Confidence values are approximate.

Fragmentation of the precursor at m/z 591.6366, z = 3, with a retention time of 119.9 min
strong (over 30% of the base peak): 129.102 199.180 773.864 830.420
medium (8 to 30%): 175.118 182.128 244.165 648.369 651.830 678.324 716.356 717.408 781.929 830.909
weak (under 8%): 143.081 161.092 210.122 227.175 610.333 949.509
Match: LLDEGRAGEN(+0.98)C(+57.02)GVLLR
Confidence in the match: high
Chemical formula: C73H125N23O26S
Monoisotopic mass: 1771.8887 Da
Error: -0.4 ppm
Cleavages seen: 5 of 15
Measured neutral mass: 1771.888 Da
Stretches of unproven order: G5-N10, C11-L15
Annotation: 175.118 y1+, 199.180 a2+, 227.175 b2+, 651.830 y12++, 716.356 y13++, 717.408 y6+, 773.864 y14++

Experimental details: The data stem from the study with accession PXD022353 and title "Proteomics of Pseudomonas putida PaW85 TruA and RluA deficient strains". Source organism: Pseudomonas putida KT2440. Experimental condition: strain: PaW85 (KT2440 isogenic); material: whole cells; genotype: truA deletion; medium: M9 glucose + casamino acids; time: mid-log phase. The sample was digested using trypsin. Instrument = LTQ Orbitrap XL.